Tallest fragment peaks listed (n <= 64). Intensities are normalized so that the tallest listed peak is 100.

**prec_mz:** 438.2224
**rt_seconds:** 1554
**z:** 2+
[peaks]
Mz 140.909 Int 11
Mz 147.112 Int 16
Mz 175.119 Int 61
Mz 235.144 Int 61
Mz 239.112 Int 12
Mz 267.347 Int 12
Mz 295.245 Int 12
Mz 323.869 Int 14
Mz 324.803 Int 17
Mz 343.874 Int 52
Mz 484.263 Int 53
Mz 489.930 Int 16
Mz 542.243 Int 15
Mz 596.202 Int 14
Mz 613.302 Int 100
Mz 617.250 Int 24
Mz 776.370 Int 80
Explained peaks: 175.119 y1 +R; 484.263 y4 +THA; 613.302 y5 +E; 776.370 y6 +Y; 235.144 a2; 239.112 TH internal
Peptide: VYETHAR, very high, 98%
Error: +0.6 ppm
Bond coverage: 4 of 6
Stretches of unproven order: T4-A6

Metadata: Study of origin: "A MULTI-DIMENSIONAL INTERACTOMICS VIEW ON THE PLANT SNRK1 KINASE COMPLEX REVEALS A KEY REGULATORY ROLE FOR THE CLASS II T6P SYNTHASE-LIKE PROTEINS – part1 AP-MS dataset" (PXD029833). Origin (species): Arabidopsis thaliana. Proteins were proteolysed with trypsin.